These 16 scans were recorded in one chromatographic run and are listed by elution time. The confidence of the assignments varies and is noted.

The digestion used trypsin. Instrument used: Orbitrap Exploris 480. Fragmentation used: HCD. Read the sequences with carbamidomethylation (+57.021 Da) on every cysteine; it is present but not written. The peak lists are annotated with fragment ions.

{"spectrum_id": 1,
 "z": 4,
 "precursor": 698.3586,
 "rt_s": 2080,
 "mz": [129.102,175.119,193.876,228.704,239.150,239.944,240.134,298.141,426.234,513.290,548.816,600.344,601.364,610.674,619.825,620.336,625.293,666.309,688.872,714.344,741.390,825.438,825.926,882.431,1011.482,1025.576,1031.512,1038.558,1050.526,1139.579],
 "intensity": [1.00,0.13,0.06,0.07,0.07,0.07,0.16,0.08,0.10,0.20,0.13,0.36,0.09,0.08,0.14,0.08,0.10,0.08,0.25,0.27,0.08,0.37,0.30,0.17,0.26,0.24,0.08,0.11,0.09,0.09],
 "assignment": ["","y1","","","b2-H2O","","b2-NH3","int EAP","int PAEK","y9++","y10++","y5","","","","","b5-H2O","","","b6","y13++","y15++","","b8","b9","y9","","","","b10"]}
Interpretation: KQQEEAPAEKPAQQEAPAEKPKAER as its M+2 isotope
Confidence in the match: fair
Other contenders: KQQEEAPAEKPAQQ[Deamidated]EAPAEKPKAER as its M+1 isotope (speculative); KQQEEAPAEKPAQ[Deamidated]QEAPAEKPKAER as its M+1 isotope (speculative)

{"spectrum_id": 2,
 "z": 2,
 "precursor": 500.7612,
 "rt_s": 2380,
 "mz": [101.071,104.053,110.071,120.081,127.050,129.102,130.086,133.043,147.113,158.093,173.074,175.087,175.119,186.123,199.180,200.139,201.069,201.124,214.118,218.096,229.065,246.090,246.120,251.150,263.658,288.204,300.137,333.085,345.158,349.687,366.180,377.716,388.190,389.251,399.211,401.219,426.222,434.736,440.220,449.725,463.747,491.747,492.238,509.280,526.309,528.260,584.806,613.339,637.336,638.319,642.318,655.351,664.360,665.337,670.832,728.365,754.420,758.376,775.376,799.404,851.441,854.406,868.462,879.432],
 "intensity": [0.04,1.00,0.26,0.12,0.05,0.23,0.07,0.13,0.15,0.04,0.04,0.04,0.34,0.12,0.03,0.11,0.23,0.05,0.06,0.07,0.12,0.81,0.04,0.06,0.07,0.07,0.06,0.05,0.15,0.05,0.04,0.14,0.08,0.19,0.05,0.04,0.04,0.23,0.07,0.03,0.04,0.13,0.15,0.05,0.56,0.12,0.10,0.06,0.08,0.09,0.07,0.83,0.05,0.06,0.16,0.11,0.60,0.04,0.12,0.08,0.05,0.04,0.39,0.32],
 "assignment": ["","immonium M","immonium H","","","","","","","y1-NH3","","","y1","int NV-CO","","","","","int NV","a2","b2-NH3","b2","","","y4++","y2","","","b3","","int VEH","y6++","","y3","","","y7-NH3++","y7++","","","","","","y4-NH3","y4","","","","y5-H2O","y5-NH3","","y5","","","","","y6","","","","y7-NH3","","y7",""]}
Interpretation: MNVEHTLR as its M+1 isotope
Confidence in the match: good
Modifications: none
Backbone bonds with an ion: 7 of 7

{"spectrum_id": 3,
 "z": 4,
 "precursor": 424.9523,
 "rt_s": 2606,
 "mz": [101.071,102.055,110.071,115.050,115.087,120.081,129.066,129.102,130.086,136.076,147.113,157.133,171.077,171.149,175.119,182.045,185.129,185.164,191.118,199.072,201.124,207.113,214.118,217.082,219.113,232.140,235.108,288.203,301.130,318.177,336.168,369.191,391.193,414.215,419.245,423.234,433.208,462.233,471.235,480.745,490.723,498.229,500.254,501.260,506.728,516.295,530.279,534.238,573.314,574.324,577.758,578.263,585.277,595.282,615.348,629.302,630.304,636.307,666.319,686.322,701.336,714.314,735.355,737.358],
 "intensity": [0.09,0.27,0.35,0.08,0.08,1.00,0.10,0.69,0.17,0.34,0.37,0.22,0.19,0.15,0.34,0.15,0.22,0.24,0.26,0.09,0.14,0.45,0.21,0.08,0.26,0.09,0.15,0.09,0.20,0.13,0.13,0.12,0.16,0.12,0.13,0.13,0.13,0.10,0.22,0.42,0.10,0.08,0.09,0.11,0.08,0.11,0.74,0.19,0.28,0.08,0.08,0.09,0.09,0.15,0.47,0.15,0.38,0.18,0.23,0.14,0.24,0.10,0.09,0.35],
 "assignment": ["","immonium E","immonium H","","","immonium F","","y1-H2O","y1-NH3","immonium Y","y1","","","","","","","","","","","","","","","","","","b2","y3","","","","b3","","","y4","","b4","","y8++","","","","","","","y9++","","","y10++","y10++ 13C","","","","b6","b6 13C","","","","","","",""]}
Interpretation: YHLGASSDREFDGNK as its M+1 isotope
Confidence in the match: firm
Modifications: none
Backbone bonds with an ion: 9 of 14

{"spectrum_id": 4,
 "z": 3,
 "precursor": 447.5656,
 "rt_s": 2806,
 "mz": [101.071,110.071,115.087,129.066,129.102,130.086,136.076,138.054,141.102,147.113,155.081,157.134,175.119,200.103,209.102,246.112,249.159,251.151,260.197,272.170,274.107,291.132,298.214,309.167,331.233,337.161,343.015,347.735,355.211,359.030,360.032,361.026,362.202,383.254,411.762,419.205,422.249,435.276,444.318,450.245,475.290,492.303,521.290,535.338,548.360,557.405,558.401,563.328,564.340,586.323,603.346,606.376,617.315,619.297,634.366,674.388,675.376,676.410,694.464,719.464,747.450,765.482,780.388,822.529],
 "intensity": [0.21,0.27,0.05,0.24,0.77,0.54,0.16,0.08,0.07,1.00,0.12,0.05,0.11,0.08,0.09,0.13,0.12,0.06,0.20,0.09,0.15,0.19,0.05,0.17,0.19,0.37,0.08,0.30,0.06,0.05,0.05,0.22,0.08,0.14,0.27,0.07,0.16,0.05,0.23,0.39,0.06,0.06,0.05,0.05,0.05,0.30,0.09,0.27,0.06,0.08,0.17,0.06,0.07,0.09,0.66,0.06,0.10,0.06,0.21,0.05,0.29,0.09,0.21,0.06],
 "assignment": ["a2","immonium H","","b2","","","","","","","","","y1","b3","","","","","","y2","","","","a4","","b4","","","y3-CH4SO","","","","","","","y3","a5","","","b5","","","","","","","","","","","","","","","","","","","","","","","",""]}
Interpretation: GAAHLKDDIM[Oxidation]PR as its M+1 isotope
Confidence in the match: firm
Modifications: oxidation on M10
Backbone bonds with an ion: 7 of 11

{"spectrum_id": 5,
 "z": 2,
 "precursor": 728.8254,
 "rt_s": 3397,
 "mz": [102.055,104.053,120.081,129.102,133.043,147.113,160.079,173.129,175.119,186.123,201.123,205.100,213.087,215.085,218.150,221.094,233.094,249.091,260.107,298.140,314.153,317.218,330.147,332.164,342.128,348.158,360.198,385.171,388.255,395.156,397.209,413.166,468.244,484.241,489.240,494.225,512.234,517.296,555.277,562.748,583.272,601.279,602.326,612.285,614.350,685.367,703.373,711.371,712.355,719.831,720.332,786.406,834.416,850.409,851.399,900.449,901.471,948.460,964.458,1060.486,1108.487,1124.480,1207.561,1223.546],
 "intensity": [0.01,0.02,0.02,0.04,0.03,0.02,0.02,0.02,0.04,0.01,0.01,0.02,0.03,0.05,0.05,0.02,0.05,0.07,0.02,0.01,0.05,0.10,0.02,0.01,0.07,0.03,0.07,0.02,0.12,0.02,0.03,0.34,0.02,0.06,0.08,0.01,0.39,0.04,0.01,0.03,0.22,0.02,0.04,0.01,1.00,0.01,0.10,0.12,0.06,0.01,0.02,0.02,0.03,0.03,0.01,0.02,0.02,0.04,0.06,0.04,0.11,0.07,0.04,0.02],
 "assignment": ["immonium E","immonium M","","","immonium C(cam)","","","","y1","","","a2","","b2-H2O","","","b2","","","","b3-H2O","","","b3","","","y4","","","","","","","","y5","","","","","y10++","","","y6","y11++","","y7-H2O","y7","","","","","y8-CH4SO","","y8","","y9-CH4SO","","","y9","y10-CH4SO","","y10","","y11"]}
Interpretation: MTVCNM[Oxidation]TIEGGAR as its M+1 isotope
Confidence in the match: firm
Modifications: oxidation on M6
Backbone bonds with an ion: 9 of 12

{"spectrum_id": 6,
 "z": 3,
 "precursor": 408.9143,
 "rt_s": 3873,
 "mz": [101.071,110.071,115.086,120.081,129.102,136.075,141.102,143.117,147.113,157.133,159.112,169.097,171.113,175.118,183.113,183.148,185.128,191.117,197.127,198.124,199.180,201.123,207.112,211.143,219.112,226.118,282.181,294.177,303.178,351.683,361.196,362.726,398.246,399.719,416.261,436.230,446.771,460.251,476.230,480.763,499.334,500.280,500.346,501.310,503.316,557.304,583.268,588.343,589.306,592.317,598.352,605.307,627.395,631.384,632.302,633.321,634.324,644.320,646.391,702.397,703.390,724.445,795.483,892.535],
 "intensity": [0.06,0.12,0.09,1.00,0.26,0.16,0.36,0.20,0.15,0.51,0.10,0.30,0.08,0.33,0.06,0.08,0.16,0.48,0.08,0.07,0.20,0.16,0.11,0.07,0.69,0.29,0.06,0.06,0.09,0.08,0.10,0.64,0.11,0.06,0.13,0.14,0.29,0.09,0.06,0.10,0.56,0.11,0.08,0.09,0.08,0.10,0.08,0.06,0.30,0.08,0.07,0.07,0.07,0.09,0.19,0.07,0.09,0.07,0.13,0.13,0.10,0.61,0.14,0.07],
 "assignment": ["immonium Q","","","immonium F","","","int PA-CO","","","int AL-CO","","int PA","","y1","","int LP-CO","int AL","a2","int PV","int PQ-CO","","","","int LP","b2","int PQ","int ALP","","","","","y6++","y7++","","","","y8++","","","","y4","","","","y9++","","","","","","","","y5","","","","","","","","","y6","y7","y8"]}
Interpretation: FALPAPQPVKR as its M+1 isotope
Confidence in the match: firm
Modifications: none
Backbone bonds with an ion: 7 of 10

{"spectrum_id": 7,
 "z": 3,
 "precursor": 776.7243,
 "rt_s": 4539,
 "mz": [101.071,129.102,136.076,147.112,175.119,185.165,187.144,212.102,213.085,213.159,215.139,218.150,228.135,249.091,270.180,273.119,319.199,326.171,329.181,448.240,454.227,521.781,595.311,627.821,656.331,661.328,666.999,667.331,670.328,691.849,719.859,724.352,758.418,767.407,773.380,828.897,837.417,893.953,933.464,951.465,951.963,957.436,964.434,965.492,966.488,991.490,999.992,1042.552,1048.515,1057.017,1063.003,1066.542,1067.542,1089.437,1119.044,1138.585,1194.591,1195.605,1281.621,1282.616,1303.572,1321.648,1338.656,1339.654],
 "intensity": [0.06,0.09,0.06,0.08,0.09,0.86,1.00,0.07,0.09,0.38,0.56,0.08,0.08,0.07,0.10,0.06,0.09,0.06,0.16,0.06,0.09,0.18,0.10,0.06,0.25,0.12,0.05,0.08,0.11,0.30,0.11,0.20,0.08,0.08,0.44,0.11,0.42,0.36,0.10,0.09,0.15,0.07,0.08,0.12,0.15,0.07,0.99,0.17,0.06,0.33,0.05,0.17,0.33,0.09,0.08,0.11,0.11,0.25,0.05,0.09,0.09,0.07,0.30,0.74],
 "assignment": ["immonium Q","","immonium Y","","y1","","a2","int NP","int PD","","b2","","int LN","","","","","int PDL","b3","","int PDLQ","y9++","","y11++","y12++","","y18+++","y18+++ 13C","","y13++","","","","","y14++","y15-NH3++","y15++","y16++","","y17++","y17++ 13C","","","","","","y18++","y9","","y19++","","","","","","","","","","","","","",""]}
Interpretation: TLNPDLQYAGPDGAAFEVHRR as its M+1 isotope
Confidence in the match: firm
Modifications: none
Backbone bonds with an ion: 11 of 20

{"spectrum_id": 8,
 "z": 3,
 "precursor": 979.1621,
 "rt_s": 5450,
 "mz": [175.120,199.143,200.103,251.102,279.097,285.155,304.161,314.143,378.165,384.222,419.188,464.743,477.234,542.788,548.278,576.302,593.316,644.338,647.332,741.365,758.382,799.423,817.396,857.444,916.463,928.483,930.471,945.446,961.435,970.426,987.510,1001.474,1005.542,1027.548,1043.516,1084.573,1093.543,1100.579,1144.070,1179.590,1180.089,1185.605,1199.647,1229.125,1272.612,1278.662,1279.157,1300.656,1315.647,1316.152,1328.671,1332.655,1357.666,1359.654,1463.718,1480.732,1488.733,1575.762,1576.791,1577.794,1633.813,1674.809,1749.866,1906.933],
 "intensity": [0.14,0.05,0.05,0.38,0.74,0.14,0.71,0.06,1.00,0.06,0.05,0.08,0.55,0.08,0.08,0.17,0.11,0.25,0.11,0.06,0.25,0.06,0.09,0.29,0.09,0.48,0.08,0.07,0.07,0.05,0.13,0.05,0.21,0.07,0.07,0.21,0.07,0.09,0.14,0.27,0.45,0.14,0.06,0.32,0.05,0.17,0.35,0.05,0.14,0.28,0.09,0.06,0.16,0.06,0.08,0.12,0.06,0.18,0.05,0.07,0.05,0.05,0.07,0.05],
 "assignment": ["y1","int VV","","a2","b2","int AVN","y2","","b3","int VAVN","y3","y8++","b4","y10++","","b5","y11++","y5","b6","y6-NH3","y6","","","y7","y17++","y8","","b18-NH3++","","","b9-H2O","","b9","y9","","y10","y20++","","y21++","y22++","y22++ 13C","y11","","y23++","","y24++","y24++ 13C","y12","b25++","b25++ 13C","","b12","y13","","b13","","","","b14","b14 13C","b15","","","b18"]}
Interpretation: DYVVVATTRPETMLGDTGVAVNPKDER as its M+2 isotope
Confidence in the match: firm
Modifications: none
Backbone bonds with an ion: 22 of 26

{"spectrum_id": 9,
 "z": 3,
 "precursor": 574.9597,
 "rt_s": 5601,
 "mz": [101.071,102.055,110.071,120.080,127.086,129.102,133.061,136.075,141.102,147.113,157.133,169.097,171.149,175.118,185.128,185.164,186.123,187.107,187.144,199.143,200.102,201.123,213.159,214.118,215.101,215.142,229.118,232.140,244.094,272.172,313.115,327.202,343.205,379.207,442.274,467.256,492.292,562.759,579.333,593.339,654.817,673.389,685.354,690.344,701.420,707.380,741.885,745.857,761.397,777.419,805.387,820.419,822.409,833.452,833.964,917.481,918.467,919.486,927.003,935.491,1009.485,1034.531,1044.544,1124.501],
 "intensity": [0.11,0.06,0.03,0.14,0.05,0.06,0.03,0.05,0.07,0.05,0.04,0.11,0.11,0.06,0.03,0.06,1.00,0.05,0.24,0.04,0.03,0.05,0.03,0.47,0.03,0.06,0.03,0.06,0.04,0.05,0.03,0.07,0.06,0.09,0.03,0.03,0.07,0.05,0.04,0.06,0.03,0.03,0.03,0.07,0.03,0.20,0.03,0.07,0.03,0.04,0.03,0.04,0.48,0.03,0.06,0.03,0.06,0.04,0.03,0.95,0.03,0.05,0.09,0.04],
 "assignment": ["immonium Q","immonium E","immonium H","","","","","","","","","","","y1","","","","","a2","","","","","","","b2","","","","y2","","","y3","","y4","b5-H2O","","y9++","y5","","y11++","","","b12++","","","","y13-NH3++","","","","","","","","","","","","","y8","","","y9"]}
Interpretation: TLQAALDDWEHVAPR as its M+1 isotope
Confidence in the match: good
Modifications: none
Backbone bonds with an ion: 9 of 14

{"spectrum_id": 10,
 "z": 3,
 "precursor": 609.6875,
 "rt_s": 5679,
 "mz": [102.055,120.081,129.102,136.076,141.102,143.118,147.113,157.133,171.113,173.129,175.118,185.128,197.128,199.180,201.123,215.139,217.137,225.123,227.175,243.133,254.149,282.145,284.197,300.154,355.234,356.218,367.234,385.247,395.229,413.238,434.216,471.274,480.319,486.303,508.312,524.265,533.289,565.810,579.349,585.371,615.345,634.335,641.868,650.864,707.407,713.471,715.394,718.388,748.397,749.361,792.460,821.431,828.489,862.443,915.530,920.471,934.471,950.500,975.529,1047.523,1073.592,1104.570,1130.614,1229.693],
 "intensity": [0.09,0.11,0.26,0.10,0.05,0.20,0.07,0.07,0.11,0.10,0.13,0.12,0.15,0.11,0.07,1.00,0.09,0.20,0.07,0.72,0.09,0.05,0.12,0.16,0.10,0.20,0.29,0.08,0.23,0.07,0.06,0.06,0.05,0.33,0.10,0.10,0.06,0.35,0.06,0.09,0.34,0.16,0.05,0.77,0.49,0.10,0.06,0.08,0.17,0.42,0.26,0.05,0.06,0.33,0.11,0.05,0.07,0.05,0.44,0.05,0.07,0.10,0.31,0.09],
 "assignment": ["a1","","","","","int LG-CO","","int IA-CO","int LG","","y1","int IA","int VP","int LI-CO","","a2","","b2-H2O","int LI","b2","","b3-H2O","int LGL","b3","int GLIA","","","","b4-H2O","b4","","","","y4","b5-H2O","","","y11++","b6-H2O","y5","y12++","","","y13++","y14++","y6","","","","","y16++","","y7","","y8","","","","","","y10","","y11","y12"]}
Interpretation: ELGLIAVGGTSDKVPTLR as its M+1 isotope
Confidence in the match: firm
Modifications: none
Backbone bonds with an ion: 13 of 17

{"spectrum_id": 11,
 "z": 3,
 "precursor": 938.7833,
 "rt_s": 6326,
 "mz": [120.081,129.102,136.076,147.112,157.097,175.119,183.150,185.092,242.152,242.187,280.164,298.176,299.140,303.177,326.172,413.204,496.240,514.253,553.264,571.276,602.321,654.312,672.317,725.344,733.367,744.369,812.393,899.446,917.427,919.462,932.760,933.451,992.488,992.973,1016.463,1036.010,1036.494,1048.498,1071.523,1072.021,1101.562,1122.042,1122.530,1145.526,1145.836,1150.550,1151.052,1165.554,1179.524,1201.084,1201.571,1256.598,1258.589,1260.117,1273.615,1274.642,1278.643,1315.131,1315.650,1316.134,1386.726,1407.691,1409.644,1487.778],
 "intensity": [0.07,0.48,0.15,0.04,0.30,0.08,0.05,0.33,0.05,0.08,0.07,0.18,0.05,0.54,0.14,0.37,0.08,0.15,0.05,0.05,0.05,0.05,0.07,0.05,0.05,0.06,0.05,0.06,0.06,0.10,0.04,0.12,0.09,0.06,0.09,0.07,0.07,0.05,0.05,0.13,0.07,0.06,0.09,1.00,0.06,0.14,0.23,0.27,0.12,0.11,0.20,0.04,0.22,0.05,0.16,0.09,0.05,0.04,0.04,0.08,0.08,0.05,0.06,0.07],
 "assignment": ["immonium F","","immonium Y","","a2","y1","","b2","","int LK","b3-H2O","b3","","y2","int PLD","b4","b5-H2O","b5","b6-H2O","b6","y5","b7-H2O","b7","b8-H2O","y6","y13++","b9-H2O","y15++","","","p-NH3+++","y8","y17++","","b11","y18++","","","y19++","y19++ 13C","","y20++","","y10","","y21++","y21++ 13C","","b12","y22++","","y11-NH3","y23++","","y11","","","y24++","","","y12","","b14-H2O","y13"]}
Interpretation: SPLDTGTASGEYFTLKPDAEMAIDQR as its M+1 isotope
Confidence in the match: firm
Modifications: none
Backbone bonds with an ion: 19 of 25

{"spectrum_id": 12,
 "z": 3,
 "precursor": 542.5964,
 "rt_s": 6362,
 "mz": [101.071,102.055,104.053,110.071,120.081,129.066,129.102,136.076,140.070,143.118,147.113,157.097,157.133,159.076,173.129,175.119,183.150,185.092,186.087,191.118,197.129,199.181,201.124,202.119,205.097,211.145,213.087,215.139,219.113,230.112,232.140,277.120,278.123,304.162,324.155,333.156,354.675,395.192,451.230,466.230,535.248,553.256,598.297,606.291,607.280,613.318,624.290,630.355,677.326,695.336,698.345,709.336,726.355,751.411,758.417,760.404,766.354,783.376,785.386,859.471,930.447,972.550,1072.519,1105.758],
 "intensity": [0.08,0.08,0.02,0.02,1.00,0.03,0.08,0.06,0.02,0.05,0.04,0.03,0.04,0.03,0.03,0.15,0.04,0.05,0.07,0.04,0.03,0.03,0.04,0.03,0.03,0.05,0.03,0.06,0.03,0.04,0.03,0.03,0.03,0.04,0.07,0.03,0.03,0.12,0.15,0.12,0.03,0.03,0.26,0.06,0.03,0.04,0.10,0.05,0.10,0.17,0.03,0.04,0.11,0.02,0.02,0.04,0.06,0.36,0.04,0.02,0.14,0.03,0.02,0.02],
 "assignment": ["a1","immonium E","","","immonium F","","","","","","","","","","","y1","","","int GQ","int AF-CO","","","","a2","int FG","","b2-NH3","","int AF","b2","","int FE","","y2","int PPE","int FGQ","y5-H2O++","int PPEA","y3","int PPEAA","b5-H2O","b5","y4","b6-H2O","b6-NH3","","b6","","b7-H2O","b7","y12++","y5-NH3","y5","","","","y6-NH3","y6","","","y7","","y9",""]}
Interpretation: QTPPEAAFGQFFER as its M+1 isotope
Confidence in the match: firm
Modifications: none
Backbone bonds with an ion: 10 of 13
Taxon: Rhizobium johnstonii

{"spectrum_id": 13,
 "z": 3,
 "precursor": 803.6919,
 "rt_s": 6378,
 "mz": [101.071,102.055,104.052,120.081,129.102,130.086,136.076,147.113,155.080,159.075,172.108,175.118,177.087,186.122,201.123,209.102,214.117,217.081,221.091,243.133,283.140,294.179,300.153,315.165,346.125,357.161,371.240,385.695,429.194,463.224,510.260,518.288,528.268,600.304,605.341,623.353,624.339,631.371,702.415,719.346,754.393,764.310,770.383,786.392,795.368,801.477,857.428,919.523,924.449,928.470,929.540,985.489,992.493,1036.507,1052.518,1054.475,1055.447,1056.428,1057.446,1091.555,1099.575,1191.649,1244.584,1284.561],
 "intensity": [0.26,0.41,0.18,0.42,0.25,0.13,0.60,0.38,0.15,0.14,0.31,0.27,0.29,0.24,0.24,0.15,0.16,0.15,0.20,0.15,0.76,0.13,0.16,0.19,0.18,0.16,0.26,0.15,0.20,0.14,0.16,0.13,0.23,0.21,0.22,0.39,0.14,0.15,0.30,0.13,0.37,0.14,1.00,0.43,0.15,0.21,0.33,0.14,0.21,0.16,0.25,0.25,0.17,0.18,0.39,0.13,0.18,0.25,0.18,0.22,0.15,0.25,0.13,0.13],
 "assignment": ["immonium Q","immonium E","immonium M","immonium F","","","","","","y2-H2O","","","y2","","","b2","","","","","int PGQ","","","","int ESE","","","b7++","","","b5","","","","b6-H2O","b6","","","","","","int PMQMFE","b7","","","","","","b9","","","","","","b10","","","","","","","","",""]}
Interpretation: HAISTIM[Oxidation]PGQPMQMFESEEAAS as its M+1 isotope
Confidence in the match: good
Modifications: oxidation on M7
Backbone bonds with an ion: 7 of 21

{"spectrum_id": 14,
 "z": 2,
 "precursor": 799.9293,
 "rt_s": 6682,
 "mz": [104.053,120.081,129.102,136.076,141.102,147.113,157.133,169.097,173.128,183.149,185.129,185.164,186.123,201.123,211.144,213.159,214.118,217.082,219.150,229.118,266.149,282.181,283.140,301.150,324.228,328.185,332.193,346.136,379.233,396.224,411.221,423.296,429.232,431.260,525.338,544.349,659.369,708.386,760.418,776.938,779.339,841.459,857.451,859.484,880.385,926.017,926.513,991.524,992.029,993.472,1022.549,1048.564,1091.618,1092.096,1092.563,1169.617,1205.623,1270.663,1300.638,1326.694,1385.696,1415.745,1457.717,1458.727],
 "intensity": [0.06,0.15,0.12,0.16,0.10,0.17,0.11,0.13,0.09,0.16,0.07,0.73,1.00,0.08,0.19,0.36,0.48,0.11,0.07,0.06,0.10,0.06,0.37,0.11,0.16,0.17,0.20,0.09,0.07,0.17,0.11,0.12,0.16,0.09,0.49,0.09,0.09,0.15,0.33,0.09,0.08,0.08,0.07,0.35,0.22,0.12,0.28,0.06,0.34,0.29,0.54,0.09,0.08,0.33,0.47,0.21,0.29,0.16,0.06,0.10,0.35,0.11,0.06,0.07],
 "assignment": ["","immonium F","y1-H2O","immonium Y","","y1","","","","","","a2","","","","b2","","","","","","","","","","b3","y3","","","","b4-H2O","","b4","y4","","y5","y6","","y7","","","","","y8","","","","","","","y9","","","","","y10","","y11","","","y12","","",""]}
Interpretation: VIDTFYVTDLVGQK as its M+1 isotope
Confidence in the match: firm
Modifications: none
Backbone bonds with an ion: 11 of 13

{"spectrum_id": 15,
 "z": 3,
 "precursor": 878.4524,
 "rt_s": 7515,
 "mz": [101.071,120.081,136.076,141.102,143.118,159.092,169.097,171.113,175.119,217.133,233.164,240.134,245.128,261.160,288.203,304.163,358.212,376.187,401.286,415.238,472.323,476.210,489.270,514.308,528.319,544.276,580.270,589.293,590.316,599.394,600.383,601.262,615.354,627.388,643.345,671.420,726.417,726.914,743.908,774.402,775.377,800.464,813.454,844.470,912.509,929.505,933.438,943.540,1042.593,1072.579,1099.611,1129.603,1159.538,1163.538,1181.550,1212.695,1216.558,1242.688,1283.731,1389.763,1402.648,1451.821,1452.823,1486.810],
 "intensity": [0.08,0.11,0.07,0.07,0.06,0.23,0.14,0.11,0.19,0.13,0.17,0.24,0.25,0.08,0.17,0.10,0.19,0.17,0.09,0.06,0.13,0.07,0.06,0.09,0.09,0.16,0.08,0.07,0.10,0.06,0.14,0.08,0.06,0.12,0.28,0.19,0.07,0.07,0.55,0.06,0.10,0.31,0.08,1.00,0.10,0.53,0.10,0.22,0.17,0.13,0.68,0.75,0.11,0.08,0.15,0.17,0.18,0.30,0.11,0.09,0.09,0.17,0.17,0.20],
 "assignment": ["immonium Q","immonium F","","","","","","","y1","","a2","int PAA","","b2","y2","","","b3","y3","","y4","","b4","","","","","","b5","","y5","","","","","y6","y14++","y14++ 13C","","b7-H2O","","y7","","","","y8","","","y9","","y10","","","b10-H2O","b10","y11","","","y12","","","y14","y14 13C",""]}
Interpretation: FIDLTTTCTQPAALGIEEAQALLR as its M+1 isotope
Confidence in the match: good
Modifications: only the fixed ones
Backbone bonds with an ion: 17 of 23

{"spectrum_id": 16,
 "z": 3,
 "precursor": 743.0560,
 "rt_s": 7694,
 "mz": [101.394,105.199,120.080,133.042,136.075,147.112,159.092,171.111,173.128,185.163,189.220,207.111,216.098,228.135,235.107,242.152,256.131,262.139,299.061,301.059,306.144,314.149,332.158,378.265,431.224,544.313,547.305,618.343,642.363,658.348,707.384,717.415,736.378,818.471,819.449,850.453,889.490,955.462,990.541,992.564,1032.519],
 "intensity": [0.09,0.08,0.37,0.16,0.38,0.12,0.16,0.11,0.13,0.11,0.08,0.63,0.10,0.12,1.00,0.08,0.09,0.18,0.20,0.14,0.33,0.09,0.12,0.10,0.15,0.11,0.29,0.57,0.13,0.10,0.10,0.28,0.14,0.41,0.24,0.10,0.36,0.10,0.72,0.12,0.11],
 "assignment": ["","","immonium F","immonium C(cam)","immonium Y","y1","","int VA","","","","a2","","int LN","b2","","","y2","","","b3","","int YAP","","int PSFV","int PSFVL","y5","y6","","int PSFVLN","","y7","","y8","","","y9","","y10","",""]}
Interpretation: AYAPSFVLNCLTATVASVVDK as its M+1 isotope
Confidence in the match: firm
Modifications: only the fixed ones
Backbone bonds with an ion: 10 of 20